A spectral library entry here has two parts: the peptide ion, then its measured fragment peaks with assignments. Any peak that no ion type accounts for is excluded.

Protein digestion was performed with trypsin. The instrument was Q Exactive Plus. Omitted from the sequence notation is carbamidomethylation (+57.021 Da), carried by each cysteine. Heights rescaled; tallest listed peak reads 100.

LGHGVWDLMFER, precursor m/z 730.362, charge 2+
* add_peak(110.071, 42) <Imm-H>
* add_peak(120.081, 8) <Imm-F>
* add_peak(158.093, 4) <y1-NH3>
* add_peak(159.091, 13) <Imm-W>
* add_peak(175.119, 18) <y1>
* add_peak(195.087, 16) <int(GH)>
* add_peak(290.161, 7) <b3-H2O>
* add_peak(294.156, 5) <int(HGV)>
* add_peak(308.172, 27) <b3>
* add_peak(365.191, 17) <b4>
* add_peak(436.267, 9) <a5>
* add_peak(451.228, 6) <y3>
* add_peak(464.260, 20) <b5>
* add_peak(582.268, 7) <y4>
* add_peak(695.348, 23) <y5>
* add_peak(721.846, 7) <prec-NH3^2>
* add_peak(810.380, 13) <y6>
* add_peak(996.462, 64) <y7>
* add_peak(1095.523, 26) <y8>
* add_peak(1152.545, 100) <y9>
* add_peak(1289.607, 79) <y10>
* add_peak(1346.620, 19) <y11>
Match confidence: confident

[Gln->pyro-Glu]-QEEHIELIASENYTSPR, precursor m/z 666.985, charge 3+
* add_peak(175.119, 22) <y1>
* add_peak(189.086, 6) <int(TS)>
* add_peak(217.082, 9) <int(SE)>
* add_peak(255.143, 7) <y2-NH3>
* add_peak(272.170, 8) <y2>
* add_peak(359.202, 16) <y3>
* add_peak(460.250, 54) <y4>
* add_peak(507.182, 8) <b4>
* add_peak(620.268, 8) <b5>
* add_peak(623.311, 26) <y5>
* add_peak(720.336, 8) <y6-NH3>
* add_peak(737.353, 45) <y6>
* add_peak(749.309, 47) <b6>
* add_peak(849.371, 7) <y7-NH3>
* add_peak(862.391, 100) <b7>
* add_peak(953.431, 28) <y8>
* add_peak(975.476, 54) <b8>
* add_peak(1024.473, 13) <y9>
* add_peak(1046.511, 16) <b9>
* add_peak(1115.535, 10) <b10-H2O>
* add_peak(1119.551, 48) <y10-H2O>
Match confidence: confident

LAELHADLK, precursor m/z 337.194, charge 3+
* add_peak(84.045, 3) <Imm-E-H2O>
* add_peak(84.082, 19) <Imm-K-NH3>
* add_peak(86.097, 100) <Imm-L/I>
* add_peak(101.108, 2) <Imm-K>
* add_peak(102.055, 4) <Imm-E>
* add_peak(110.072, 11) <Imm-H>
* add_peak(129.102, 20) <y1-H2O>
* add_peak(130.086, 8) <y1-NH3>
* add_peak(147.113, 18) <y1>
* add_peak(157.134, 9) <a2>
* add_peak(173.092, 7) <int(AE-CO)>
* add_peak(185.128, 5) <b2>
* add_peak(201.087, 8) <int(AE)>
* add_peak(209.103, 1) <int(HA)>
* add_peak(242.187, 2) <y2-H2O>
* add_peak(251.151, 3) <int(LH)>
* add_peak(260.197, 23) <y2>
* add_peak(292.162, 3) <y5^2>
* add_peak(324.130, 10) <int(HAD)>
* add_peak(375.225, 2) <y3>
* add_peak(404.222, 2) <y7-H2O^2>
* add_peak(413.227, 1) <y7^2>
* add_peak(437.214, 6) <int(LHAD)>
* add_peak(446.261, 6) <y4>
* add_peak(451.231, 3) <int(AELH)>
* add_peak(565.307, 1) <y5-H2O>
* add_peak(583.320, 9) <y5>
* add_peak(696.402, 9) <y6>
* add_peak(896.483, 7) <y8>
Match confidence: confident

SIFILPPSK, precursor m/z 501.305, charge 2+
* add_peak(70.066, 8) <Imm-P>
* add_peak(84.081, 1) <Imm-K-NH3>
* add_peak(86.097, 92) <Imm-L/I>
* add_peak(120.081, 83) <Imm-F>
* add_peak(129.102, 2) <y1-H2O>
* add_peak(147.112, 2) <y1>
* add_peak(173.128, 99) <a2>
* add_peak(183.149, 2) <int(LP-CO)>
* add_peak(195.113, 2) <int(PP)>
* add_peak(199.181, 7) <int(IL-CO)>
* add_peak(201.123, 32) <b2>
* add_peak(211.144, 5) <int(LP)>
* add_peak(227.175, 4) <int(IL)>
* add_peak(233.164, 75) <int(IF-CO)>
* add_peak(234.145, 2) <y2>
* add_peak(261.159, 35) <int(IF)>
* add_peak(331.196, 11) <y3>
* add_peak(348.191, 15) <b3>
* add_peak(374.241, 3) <int(IFI)>
* add_peak(401.247, 2) <y7^2>
* add_peak(410.239, 5) <y4-H2O>
* add_peak(428.250, 100) <y4>
* add_peak(433.281, 2) <a4>
* add_peak(461.277, 4) <b4>
* add_peak(523.325, 2) <y5-H2O>
* add_peak(541.333, 40) <y5>
* add_peak(654.420, 14) <y6>
* add_peak(801.493, 44) <y7>
Match confidence: confident